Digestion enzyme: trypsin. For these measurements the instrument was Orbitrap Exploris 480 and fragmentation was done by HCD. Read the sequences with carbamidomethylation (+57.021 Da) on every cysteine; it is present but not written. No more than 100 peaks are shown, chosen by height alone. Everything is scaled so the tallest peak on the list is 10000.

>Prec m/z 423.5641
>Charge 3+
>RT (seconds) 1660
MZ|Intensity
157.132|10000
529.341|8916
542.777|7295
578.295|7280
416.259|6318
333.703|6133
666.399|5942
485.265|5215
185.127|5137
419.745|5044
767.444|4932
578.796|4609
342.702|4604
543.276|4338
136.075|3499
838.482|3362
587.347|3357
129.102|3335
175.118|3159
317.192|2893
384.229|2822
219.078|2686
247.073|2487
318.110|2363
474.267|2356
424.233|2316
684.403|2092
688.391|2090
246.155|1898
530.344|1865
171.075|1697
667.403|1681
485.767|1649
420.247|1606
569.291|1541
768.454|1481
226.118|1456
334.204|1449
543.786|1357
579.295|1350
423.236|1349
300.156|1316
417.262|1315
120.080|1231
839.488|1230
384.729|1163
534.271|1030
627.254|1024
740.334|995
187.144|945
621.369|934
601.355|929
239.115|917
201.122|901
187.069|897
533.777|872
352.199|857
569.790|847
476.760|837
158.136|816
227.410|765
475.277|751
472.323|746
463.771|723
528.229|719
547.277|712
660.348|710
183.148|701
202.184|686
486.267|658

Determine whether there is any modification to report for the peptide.
No modification to report.

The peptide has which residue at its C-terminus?
That is arginine (R).

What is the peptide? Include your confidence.
1) LADMATHLVAAR (high)

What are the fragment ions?
175.12: y1 +R; 246.16: y2 +A; 317.19: y3 +A; 416.26: y4 +V; 529.34: y5 +L; 666.40: y6 +H; 333.70: y6^2; 767.44: y7 +T; 384.23: y7^2; 838.48: y8 +A; 419.75: y8^2; 485.27: y9^2 +M; 542.78: y10^2 +D; 578.30: y11^2 +A; 185.13: b2 +LA; 300.16: b3 +D; 740.33: b7; 533.78: y10-H2O^2; 534.27: y10-NH3^2; 569.29: y11-H2O^2; 157.13: a2; 187.07: int AD; 219.08: int DM-CO; 247.07: int DM; 318.11: int ADM; 158.14: a2 isotope; 334.20: y6^2 isotope; 384.73: y7^2 isotope; 417.26: y4 isotope; 420.25: y8^2 isotope; 485.77: y9^2 isotope; 486.27: y9^2 2nd isotope; 530.34: y5 isotope; 543.28: y10^2 isotope; 569.79: y11-H2O^2 isotope; 578.80: y11^2 isotope; 579.30: y11^2 2nd isotope; 667.40: y6 isotope; 768.45: y7 isotope; 839.49: y8 isotope

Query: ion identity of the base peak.
The signal at m/z 157.132 is annotated a2: the first 2 residues (LA), charge 1+, minus CO.

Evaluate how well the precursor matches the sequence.
The theoretical m/z is 423.5642, which gives an error of -0.2 ppm.

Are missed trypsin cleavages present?
None.